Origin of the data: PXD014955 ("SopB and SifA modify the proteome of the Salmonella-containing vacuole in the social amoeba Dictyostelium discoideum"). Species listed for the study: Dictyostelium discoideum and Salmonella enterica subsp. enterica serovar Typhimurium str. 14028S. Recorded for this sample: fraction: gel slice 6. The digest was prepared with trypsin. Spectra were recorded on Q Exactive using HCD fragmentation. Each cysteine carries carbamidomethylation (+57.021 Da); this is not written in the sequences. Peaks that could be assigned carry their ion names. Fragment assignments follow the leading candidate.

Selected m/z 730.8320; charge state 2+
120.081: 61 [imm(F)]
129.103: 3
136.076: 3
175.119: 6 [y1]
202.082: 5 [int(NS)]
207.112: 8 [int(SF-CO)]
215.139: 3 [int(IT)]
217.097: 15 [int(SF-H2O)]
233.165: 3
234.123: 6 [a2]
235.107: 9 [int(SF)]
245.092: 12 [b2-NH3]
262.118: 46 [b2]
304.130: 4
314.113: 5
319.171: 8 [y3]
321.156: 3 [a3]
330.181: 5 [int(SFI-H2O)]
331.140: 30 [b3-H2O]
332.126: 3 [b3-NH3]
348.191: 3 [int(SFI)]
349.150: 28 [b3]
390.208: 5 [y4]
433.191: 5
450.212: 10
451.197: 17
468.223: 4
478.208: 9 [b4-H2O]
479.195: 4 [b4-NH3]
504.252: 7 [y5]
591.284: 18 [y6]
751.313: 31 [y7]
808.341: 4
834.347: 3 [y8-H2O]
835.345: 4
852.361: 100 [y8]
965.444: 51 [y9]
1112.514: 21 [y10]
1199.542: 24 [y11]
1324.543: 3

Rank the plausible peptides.
FNSFITCSNAGSR
Assignment confidence: 99%
Close rivals: none

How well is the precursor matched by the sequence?
The computed m/z is 730.8330; the error is therefore -1.3 ppm.